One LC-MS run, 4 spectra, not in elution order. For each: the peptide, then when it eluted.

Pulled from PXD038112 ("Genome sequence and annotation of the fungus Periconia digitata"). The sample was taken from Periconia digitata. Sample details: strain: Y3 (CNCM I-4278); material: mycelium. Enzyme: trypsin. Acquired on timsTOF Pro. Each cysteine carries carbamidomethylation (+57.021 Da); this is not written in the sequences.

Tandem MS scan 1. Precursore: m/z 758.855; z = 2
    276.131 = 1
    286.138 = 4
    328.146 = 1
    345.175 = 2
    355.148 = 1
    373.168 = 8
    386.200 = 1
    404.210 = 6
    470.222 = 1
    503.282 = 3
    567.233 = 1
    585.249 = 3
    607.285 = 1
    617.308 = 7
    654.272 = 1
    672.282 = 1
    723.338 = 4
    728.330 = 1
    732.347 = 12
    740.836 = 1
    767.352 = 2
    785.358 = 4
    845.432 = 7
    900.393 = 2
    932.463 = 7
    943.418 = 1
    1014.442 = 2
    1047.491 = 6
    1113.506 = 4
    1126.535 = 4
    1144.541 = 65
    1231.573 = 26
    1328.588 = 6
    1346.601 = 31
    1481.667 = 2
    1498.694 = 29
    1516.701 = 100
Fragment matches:
404.210 → y3
503.282 → y4
732.347 → y6
845.432 → y7
932.463 → y8
1047.491 → y9
1144.541 → y10
1231.573 → y11
1346.601 → y12
723.338 → y13++
286.138 → b3
373.168 → b4
470.222 → b5
585.249 → b6
672.282 → b7
785.358 → b8
900.393 → b9
1113.506 → b11
386.200 → y3-H2O
1126.535 → y10-H2O
607.285 → y11-H2O++
1328.588 → y12-H2O
567.233 → b6-H2O
654.272 → b7-H2O
767.352 → b8-H2O
345.175 → a4
1516.701 → p
Match: AVDSPDSLDNVQEK
Match confidence: high
Elution time: 17.2 minutes

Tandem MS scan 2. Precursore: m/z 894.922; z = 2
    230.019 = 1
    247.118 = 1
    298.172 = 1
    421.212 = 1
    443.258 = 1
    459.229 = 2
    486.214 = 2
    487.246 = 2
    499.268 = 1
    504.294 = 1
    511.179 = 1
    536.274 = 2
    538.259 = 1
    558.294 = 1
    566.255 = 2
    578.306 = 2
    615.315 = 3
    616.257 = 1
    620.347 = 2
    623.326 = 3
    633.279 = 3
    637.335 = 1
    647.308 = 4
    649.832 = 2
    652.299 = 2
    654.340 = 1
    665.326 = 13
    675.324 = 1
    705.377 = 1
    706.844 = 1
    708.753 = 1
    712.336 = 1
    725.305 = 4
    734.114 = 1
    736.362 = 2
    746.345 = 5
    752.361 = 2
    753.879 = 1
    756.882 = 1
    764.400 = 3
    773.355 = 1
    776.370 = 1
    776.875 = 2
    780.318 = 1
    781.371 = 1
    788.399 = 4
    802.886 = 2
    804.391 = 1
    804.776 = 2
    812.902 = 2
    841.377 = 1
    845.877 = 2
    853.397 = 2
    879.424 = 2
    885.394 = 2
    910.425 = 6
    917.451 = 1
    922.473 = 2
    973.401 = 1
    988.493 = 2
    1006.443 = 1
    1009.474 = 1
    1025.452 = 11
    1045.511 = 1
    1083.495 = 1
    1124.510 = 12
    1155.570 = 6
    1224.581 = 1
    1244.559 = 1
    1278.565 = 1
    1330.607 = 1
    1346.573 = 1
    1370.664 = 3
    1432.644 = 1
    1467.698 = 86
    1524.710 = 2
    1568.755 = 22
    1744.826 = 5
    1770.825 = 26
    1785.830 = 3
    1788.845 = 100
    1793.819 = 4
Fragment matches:
623.326 → y5
752.361 → y6
853.397 → y7
910.425 → y8
1025.452 → y9
1124.510 → y10
1370.664 → y12
1467.698 → y13
1568.755 → y14
566.255 → b5
665.326 → b6
764.400 → b7
879.424 → b8
776.370 → y14-NH3++
647.308 → b6-H2O
637.335 → a6
1788.845 → p
558.294 → PFVVD internal
615.315 → PFVVDG internal
Match: GYTPFVVDGTEYGEVR
Match confidence: high
Elution time: 31.6 minutes

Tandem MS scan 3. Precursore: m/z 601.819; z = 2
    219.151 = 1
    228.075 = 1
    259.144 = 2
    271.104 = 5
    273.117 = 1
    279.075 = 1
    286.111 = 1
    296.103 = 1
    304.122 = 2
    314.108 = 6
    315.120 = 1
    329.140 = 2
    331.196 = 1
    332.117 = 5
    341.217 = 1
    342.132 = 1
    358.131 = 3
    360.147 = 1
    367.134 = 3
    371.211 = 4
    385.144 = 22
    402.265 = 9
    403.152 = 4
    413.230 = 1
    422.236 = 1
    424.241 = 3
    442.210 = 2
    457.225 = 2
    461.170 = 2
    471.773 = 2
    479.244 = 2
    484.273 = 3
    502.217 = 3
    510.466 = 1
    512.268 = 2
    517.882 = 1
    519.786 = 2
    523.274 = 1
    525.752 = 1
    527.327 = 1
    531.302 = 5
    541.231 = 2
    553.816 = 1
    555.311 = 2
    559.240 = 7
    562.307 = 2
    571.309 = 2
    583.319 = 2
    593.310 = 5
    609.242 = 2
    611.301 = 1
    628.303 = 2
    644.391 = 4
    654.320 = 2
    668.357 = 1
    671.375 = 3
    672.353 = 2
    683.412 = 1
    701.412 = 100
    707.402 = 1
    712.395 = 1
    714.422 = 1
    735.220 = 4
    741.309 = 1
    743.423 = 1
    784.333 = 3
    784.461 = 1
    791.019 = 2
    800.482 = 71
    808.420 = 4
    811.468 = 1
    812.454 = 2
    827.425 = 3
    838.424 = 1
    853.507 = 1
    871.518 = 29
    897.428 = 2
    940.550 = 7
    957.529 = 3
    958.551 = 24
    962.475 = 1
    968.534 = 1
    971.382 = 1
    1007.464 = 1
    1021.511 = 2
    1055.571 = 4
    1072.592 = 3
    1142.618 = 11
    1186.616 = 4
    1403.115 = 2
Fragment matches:
402.265 → y4
531.302 → y5
644.391 → y6
701.412 → y7
800.482 → y8
871.518 → y9
958.551 → y10
1072.592 → y11
332.117 → b3
403.152 → b4
502.217 → b5
559.240 → b6
683.412 → y7-H2O
853.507 → y9-H2O
940.550 → y10-H2O
1055.571 → y11-NH3
314.108 → b3-H2O
385.144 → b4-H2O
541.231 → b6-H2O
654.320 → b7-H2O
784.333 → b8-NH3
897.428 → b9-NH3
304.122 → a3
593.310 → p-NH3++
273.117 → NSA internal
341.217 → AVGL internal
Match: (+43.01)-SNSAVGLELAAK
Match confidence: fairly high
Elution time: 29.4 minutes

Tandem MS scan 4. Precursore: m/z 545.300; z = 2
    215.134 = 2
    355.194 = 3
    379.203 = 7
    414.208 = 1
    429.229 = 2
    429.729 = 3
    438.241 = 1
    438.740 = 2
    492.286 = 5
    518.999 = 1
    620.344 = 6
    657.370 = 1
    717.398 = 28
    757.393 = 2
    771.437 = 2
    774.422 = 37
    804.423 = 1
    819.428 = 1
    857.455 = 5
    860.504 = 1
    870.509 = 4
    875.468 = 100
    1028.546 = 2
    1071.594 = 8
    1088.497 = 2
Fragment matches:
379.203 → y3
492.286 → y4
620.344 → y5
717.398 → y6
774.422 → y7
875.468 → y8
438.241 → y8++
215.134 → b2
757.393 → y7-NH3
857.455 → y8-H2O
429.229 → y8-H2O++
429.729 → y8-NH3++
355.194 → b4-H2O
Match: TITGPQIFGR
Match confidence: high
Elution time: 26.5 minutes